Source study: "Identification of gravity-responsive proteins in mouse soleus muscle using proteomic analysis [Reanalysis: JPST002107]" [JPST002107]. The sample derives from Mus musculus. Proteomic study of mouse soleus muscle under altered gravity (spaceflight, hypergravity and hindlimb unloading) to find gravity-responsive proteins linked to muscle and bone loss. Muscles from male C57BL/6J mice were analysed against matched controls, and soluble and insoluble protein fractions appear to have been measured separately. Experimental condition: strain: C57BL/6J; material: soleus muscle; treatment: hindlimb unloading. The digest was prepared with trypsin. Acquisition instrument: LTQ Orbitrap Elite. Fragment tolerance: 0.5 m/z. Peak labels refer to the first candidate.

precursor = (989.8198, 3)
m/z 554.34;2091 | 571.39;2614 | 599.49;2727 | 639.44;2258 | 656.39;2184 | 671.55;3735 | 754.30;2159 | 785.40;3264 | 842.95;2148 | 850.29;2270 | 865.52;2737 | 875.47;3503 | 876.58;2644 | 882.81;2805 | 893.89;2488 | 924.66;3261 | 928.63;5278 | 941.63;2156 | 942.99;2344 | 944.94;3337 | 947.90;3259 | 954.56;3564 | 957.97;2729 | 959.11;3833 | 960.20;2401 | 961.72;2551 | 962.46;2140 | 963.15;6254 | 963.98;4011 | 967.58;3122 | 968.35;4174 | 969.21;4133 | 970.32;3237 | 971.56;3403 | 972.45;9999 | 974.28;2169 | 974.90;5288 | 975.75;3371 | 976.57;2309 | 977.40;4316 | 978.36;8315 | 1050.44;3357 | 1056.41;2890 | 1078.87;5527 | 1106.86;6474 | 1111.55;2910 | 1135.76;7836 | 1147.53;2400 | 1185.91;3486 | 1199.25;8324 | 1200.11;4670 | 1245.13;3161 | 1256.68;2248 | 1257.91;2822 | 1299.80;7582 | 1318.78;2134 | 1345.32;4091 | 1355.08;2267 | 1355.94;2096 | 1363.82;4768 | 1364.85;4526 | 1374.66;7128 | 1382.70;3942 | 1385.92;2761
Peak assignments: 554.34 = b5-NH3; 571.39 = b5; 656.39 = y5; 785.40 = y6; 842.95 = y22+++; 850.29 = y15++; 893.89 = y16++; 941.63 = b8; 1056.41 = y9; 1078.87 = y19++; 1147.53 = b21-H2O++; 1199.25 = y21++; 1256.68 = y11; 1363.82 = y24++; 1382.70 = b24++
Shortlist:
1) QLEAEKLELQSALEEAEASLEH[Carbamidomethyl]EEGK (unlikely, 30%)
2) QLEAEKLELQSALEEAEASLEHE[Carbamidomethyl]EGK (unlikely, 15%)
3) QLEAEKLELQSALEEAEASLEHEE[Carbamidomethyl]GK (unlikely, 15%)
4) QLEAEKLELQSALEEAEASLE[Carbamidomethyl]HEEGK (unlikely, 10%)
5) none of these (unlikely, 30%)
Measured neutral mass: 2966.438 Da